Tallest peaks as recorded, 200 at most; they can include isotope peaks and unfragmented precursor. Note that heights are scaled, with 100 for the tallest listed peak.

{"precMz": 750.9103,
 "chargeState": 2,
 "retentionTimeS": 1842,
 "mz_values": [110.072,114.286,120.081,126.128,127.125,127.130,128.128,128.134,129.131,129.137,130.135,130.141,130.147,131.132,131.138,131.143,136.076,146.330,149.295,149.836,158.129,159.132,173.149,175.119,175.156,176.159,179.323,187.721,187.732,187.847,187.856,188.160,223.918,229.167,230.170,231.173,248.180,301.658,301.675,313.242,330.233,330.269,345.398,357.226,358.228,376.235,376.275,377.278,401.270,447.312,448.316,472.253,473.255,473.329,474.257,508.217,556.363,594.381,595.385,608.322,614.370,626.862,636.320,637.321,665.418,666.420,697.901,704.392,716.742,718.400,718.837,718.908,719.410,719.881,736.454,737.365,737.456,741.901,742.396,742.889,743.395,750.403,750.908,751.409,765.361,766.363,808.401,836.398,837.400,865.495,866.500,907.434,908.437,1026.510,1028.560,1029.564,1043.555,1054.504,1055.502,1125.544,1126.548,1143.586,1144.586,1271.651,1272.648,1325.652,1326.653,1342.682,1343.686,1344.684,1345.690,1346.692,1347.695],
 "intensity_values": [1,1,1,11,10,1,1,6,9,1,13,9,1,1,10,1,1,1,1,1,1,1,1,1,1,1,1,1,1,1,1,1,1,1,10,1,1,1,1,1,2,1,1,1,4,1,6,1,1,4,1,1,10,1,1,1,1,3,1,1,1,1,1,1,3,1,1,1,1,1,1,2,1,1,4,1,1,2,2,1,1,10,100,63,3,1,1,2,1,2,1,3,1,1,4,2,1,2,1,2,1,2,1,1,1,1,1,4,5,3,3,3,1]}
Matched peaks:
imm. F	120.08
tag reporter	126.13
tag reporter	127.13
tag reporter	127.13
tag reporter	128.13
tag reporter	128.13
tag reporter	129.13
tag reporter	129.14
tag reporter	130.14
tag reporter	130.14
tag reporter	130.15
tag reporter	131.13
tag reporter	131.14
tag reporter	131.14
imm. Y	136.08
tag ion	230.17
tag ion isotope	231.17
a1	330.23
b1	358.23
y1	376.28
y1 isotope	377.28
y2	447.31
y2 isotope	448.32
b2	473.26
b2 isotope	474.26
y3	594.38
y3 isotope	595.39
a3	608.32
b3	636.32
b3 isotope	637.32
y4	665.42
y4 isotope	666.42
y5	736.45
a4	737.37
y5 isotope	737.46
prec-H2O²⁺	741.90
prec-NH3²⁺	742.40
prec²⁺	750.91
prec²⁺ isotope	751.41
b4	765.36
b4 isotope	766.36
a5	808.40
b5	836.40
b5 isotope	837.40
y6	865.50
y6 isotope	866.50
b6	907.43
b6 isotope	908.44
a7	1026.51
y7	1028.56
y7 isotope	1029.56
b7	1054.50
b7 isotope	1055.50
b8	1125.54
b8 isotope	1126.55
y8	1143.59
y8 isotope	1144.59
Peptide: (tmt)-QDYEAAFAK(tmt)
Confidence: 0.99
Mods: a TMT 6/10/11-plex tag on the N-terminus and a TMT 6/10/11-plex tag on K9; Chemical formula: C63[13C]8H107N13[15N]2O20; Calculated monoisotopic mass: 1499.8026 Da; Precursor mass error: +2.3 ppm; Explained intensity: 85%; Bonds covered: 8 of 8; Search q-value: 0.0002; Neutral mass: 1499.806 Da; Residues whose order the peaks leave open: none

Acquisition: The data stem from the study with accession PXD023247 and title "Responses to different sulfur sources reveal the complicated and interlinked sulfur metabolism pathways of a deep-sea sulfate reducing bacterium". The origin of the sample is Oceanidesulfovibrio marinus. Experimental condition: run type: fraction series; strain: CS1; material: cells. The peptides result from digestion with trypsin. Instrument: Q Exactive Plus; fragmentation: HCD.